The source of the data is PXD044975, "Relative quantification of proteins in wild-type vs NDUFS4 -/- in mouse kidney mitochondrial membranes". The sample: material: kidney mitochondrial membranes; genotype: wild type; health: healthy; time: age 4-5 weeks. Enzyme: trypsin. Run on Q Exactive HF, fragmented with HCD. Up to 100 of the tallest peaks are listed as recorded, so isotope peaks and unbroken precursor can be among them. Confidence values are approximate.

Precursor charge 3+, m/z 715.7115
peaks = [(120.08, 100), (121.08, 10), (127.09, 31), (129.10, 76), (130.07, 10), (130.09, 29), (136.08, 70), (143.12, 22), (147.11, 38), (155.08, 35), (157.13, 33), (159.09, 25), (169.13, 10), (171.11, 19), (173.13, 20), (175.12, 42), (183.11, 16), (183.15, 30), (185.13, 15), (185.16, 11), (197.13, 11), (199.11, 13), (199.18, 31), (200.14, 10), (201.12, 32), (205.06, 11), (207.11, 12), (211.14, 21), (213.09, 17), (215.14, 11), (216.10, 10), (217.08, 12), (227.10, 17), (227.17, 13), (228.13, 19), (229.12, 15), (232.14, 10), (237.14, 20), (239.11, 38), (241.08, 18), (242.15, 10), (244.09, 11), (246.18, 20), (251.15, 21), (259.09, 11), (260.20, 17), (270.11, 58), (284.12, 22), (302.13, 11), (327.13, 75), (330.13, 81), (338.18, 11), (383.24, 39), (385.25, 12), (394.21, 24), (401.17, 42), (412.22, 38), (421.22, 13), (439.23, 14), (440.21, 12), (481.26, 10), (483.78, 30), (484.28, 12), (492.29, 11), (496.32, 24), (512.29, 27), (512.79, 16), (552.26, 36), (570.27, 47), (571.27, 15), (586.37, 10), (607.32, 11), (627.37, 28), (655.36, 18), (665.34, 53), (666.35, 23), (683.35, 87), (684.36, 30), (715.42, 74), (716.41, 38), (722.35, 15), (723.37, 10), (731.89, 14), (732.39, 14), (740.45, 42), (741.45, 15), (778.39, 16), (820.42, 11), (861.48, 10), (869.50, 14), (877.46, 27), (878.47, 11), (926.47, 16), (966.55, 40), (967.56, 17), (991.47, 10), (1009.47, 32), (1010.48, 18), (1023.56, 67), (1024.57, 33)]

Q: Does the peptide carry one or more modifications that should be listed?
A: No, there is none to report.

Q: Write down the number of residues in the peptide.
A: Residue count: 20.

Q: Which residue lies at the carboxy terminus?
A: Lysine, written K.

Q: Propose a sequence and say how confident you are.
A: HTVTMIPGDGIGPELMLHVK
Assignment confidence: 0.99

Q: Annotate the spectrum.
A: y1 at 147.11; y2 at 246.18; y3 at 383.24; y4 at 496.32; y5 at 627.37; y6 at 740.45; y7 at 869.50; y8 at 966.55; y8++ at 483.78; y9 at 1023.56; y9++ at 512.29; y14++ at 731.89; b2 at 239.11; b3 at 338.18; b4 at 439.23; b5 at 570.27; b6 at 683.35; b10 at 1009.47; y1-H2O at 129.10; y1-NH3 at 130.09; y14-NH3++ at 723.37; b4-H2O at 421.22; b5-H2O at 552.26; b6-H2O at 665.34; b10-H2O at 991.47; a6 at 655.36; int GIG at 228.13; int PGD at 270.11; int GPE at 284.12; int PGDG at 327.13; int PGDGI at 440.21; int MLHV at 481.26; y8++ M+1 at 484.28; y9++ M+1 at 512.79; b5 M+1 at 571.27; b6-H2O M+1 at 666.35; b6 M+1 at 684.36; y14++ M+1 at 732.39; y6 M+1 at 741.45; y8 M+1 at 967.56; b10 M+1 at 1010.48; y9 M+1 at 1024.57

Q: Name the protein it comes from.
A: Isocitrate dehydrogenase [NAD] subunit gamma 1, mitochondrial (Idh3g, P70404), residues 55 to 74.

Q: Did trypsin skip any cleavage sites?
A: No missed sites.